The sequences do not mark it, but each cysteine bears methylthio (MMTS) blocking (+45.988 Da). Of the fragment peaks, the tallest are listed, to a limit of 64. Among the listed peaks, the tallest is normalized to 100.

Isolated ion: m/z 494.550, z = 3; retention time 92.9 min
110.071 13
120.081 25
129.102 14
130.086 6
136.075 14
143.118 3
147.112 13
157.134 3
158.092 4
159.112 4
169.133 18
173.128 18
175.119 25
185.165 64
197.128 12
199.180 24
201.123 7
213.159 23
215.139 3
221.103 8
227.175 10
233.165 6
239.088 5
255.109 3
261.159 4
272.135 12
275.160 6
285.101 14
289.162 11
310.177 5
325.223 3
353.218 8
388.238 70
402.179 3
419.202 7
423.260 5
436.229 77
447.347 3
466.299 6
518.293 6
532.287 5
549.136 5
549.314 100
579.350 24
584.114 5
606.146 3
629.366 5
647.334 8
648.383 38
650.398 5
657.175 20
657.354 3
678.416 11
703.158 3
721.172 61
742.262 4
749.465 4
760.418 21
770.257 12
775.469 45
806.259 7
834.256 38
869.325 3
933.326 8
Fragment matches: {"immonium H": 110.071, "immonium F": 120.081, "y(1)-NH3": 158.092, "y(1)": 175.119, "internal IV-CO": 185.165, "internal IV": 213.159, "b(2)-CH4SO": 221.103, "internal IF-CO": 233.165, "internal IF": 261.159, "y(2)-NH3": 272.135, "y(4)++": 275.160, "b(2)": 285.101, "y(2)": 289.162, "y(3)-NH3": 419.202, "y(3)": 436.229, "y(4)-NH3": 532.287, "y(4)": 549.314, "b(5)": 606.146, "y(5)": 648.383, "b(6)-CH4SO": 657.175, "b(6)-H2O": 703.158, "b(6)": 721.172, "b(7)-CH4SO": 770.257, "a(7)": 806.259, "b(7)": 834.256, "b(8)-CH4SO": 869.325, "b(8)": 933.326}
Match: HM(ox)CDGDIVIFNR (confident)
PTMs: oxidation on M2
Calculated mass: 1480.6261 Da
Share of listed intensity explained: 60%
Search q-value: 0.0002
Protein's organism: Homo sapiens
Neutral mass: 1480.628 Da
Order not fixed by the main ion series: H1-M2, C3-G5

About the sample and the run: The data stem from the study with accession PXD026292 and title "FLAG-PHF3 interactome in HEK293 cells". Species: Homo sapiens. Sample details: strain: HEK293T; material: cells (anti-FLAG immunoprecipitate); time: 48 h after transfection. Digestion: trypsin. The mass spectrometer used was Q Exactive, with HCD as the fragmentation method.